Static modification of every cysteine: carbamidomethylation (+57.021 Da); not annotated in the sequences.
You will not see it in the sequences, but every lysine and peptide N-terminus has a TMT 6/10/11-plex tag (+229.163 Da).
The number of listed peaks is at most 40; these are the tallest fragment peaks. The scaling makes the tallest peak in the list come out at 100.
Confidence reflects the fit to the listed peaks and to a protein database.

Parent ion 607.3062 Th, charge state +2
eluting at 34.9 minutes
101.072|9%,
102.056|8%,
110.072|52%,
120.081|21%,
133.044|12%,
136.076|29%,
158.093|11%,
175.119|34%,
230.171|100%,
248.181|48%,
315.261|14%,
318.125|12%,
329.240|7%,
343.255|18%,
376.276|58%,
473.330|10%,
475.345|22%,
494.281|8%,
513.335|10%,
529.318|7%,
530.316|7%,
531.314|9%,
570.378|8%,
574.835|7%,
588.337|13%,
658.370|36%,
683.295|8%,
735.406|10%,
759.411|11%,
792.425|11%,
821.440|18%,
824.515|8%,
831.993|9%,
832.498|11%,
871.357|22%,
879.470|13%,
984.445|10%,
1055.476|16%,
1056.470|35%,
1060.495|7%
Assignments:
- y(1)+, 175.119
- y(6)+, 683.295
- y(8)+, 871.357
- b(1)+, 343.255
- b(3)+, 531.314
- b(4)+, 588.337
- b(5)+, 735.406
- b(6)+, 792.425
- b(7)+, 879.470
- y(1)-NH3+, 158.093
- y(2)-NH3+, 318.125
- a(1)+, 315.261
- imm(F), 120.081
- imm(C(cam)), 133.044
- intact tag, 230.171
Proposed peptide: LGMGFGSCR - 0.99
Chemical formula: C48[13C]4H85N14[15N]O14S2; Calculated monoisotopic mass: 1212.5946 Da; Intensity explained: 40%; Bond coverage: 7 of 8; Neutral mass: 1212.598 Da; Order not fixed by the main ion series: G2-M3

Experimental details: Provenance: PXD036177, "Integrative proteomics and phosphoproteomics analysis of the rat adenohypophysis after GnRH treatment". The sample is from Rattus norvegicus. The digesting enzyme was trypsin. Peptides were fragmented with HCD and the spectra were recorded on Q Exactive HF.